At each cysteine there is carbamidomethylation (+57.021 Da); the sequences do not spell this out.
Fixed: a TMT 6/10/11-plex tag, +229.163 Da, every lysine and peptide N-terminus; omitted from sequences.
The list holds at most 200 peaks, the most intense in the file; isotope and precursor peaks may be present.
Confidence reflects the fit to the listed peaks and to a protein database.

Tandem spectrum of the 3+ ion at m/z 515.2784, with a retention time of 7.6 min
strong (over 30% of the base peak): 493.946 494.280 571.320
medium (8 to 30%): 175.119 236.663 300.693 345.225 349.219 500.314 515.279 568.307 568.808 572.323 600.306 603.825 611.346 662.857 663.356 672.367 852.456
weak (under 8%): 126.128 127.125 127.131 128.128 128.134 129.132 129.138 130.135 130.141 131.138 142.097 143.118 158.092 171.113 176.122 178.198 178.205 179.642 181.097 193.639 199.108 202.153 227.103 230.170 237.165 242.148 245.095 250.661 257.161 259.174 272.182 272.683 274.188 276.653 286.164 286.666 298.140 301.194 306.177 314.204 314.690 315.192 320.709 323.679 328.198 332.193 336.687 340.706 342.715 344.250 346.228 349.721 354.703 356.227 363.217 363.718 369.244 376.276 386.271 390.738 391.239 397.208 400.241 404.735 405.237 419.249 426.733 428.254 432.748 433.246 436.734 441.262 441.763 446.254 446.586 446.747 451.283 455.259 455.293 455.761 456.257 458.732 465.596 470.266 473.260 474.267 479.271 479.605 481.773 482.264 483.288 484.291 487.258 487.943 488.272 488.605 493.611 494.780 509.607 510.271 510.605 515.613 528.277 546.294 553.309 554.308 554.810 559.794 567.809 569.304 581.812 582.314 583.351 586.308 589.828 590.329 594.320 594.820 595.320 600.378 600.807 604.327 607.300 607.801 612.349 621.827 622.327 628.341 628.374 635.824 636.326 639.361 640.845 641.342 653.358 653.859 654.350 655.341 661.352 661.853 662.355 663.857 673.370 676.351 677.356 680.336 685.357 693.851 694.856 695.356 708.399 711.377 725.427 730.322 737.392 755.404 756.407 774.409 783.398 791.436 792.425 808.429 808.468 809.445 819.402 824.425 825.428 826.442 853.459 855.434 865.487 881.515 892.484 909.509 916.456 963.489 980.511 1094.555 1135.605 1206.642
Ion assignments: 175.119 is y(1) +R | 274.188 is y(2) +V | 345.225 is y(3) +A | 474.267 is y(4) +E | 571.320 is y(5) +P | 286.164 is y(5)²⁺ | 672.367 is y(6) +T | 336.687 is y(6)²⁺ | 819.402 is y(7) +M[Oxidation] | 916.456 is y(8) +P | 458.732 is y(8)²⁺ | 386.271 is b(1) +R | 193.639 is b(1)²⁺ | 500.314 is b(2) +N | 250.661 is b(2)²⁺ | 628.374 is b(3) +Q | 314.690 is b(3)²⁺ | 725.427 is b(4) +P | 363.217 is b(4)²⁺ | 436.734 is b(5)²⁺ +M[Oxidation] | 487.258 is b(6)²⁺ +T | 600.306 is b(8)²⁺ +PE | 635.824 is b(9)²⁺ +A | 685.357 is b(10)²⁺ +V | 158.092 is y(1)-NH3 | 257.161 is y(2)-NH3 | 328.198 is y(3)-NH3 | 456.257 is y(4)-H2O | 553.309 is y(5)-H2O | 655.341 is y(6)-NH3 | 755.404 is y(7)-CH4SO | 852.456 is y(8)-CH4SO | 426.733 is y(8)-CH4SO²⁺ | 980.511 is y(9)-CH4SO | 1094.555 is y(10)-CH4SO | 483.288 is b(2)-NH3 | 242.148 is b(2)-NH3²⁺ | 611.346 is b(3)-NH3 | 306.177 is b(3)-NH3²⁺ | 708.399 is b(4)-NH3 | 354.703 is b(4)-NH3²⁺ | 808.468 is b(5)-CH4SO | 855.434 is b(5)-NH3 | 909.509 is b(6)-CH4SO | 1135.605 is b(8)-CH4SO | 1206.642 is b(9)-CH4SO | 676.351 is b(10)-H2O²⁺ | 600.378 is a(3) | 493.946 is precursor-CH4SO³⁺ | 509.607 is precursor-NH3³⁺ | 515.279 is precursor³⁺ | 298.140 is internal PEA | 397.208 is internal PEAV | 230.170 is cleaved tag | 126.128 is reporter ion | 127.125 is reporter ion | 127.131 is reporter ion | 128.128 is reporter ion | 128.134 is reporter ion | 129.132 is reporter ion | 129.138 is reporter ion | 130.135 is reporter ion | 130.141 is reporter ion | 131.138 is reporter ion | 176.122 is y(1) 13C | 286.666 is y(5)²⁺ 13C | 315.192 is b(3)²⁺ 13C | 346.228 is y(3) 13C | 363.718 is b(4)²⁺ 13C | 484.291 is b(2)-NH3 13C | 494.280 is precursor-CH4SO³⁺ 13C | 515.613 is precursor³⁺ 13C | 572.323 is y(5) 13C | 600.807 is b(8)²⁺ 13C | 612.349 is b(3)-NH3 13C | 636.326 is b(9)²⁺ 13C | 673.370 is y(6) 13C | 756.407 is y(7)-CH4SO 13C | 853.459 is y(8)-CH4SO 13C
Peptide call: RNQPM[Oxidation]TPEAVR, probability 99%
Mods: oxidation on M5; Theoretical neutral mass: 1542.8140 Da; Precursor mass error: -0.4 ppm; Matched intensity: 59%; Bond coverage: 10 of 10; Protein match: Peroxisomal multifunctional enzyme type 2 (Hsd17b4, P51660); Precursor neutral mass: 1542.813 Da; Residues whose order the peaks leave open: none

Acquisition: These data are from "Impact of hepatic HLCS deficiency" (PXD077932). This one is from Mus musculus. Experimental condition: run type: fraction series; material: liver; genotype: Hlcs floxed; time: 24 h fasted; tmt mix: eGFP-injected control and iCre-injected Hlcs liver knockout; fraction: 1. Digestion of the proteins employed trypsin. Which instrument and fragmentation? Orbitrap Fusion Lumos and HCD.